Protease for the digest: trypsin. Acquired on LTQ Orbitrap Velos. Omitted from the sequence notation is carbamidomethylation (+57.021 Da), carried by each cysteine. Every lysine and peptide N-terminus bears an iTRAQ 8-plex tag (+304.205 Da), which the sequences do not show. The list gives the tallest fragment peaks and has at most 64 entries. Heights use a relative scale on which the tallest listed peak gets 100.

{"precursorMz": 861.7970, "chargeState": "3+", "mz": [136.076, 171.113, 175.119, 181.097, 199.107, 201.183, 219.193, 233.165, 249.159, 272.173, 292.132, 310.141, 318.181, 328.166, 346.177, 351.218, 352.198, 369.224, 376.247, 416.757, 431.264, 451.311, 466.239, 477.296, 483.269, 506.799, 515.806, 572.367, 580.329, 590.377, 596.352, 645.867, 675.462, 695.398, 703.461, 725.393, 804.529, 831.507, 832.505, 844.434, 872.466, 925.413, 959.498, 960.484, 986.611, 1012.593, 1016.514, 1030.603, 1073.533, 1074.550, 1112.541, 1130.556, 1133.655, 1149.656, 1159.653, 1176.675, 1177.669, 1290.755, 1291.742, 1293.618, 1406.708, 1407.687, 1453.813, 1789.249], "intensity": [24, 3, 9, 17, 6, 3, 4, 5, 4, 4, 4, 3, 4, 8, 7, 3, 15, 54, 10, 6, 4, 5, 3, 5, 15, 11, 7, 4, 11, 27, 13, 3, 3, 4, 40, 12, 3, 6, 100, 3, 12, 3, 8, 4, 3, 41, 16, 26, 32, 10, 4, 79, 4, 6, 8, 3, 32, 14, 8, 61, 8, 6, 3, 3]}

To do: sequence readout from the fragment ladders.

Charge 3+ and m/z 861.7970 put the neutral mass of the precursor at 2582.369 Da.

Reading the y ions from the C-terminus, with water plus a proton (19.018) as the start:
y1 175.119: +156.101 = R
y2 272.173: +97.054 = P
y3 369.224: +97.051 = P
y4 483.269: +114.045 = N
y5 596.352: +113.083 = L/I
y6 725.393: +129.041 = E
y7 872.466: +147.073 = F
y8 959.498: +87.032 = S
y9 1016.514: +57.016 = G
y10 1073.533: +57.019 = G
y11 1130.556: +57.023 = G
y12 1293.618: +163.062 = Y
y13 1406.708: +113.090 = L/I
Whole peptide (MH+) minus the last y ion: 1176.67 = a stretch that the mass alone does not identify

For the b series, read from the N-terminus and start from a proton (1.007):
b1 376.247: +375.240 = A with the terminal +304.21
b2 477.296: +101.049 = T
b3 590.377: +113.081 = L/I
b4 703.461: +113.084 = L/I
b5 832.505: +129.044 = E
b7 1030.603: +198.098 = a gap consistent with P + T
b8 1177.669: +147.066 = F
b9 1290.755: +113.086 = L/I
b10 1453.813: +163.058 = Y

Partial sequence: ATLLE{198.098}FLYGGGSFELNPPR. Read L as L or I.

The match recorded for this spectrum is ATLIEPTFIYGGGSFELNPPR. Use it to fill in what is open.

198.098 = PT (calculated 198.100)
The peptide's calculated mass is 2582.369 Da.

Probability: 99%
What each peak is: 175.119 [y1] | 272.173 [y2] | 369.224 [y3] | 483.269 [y4] | 596.352 [y5] | 725.393 [y6] | 872.466 [y7] | 959.498 [y8] | 1016.514 [y9] | 1073.533 [y10] | 1130.556 [y11] | 1293.618 [y12] | 1406.708 [y13] | 376.247 [b1] | 477.296 [b2] | 590.377 [b3] | 703.461 [b4] | 832.505 [b5] | 1030.603 [b7] | 1177.669 [b8] | 1290.755 [b9] | 1453.813 [b10] | 352.198 [y3-NH3] | 466.239 [y4-NH3] | 1112.541 [y11-H2O] | 572.367 [b3-H2O] | 1012.593 [b7-H2O] | 1159.653 [b8-H2O] | 171.113 [int(PT-CO)] | 181.097 [int(PT-H2O)] | 199.107 [int(PT)] | 328.166 [int(PTF-H2O)] | 346.177 [int(PTF)] | 136.076 [Y immonium]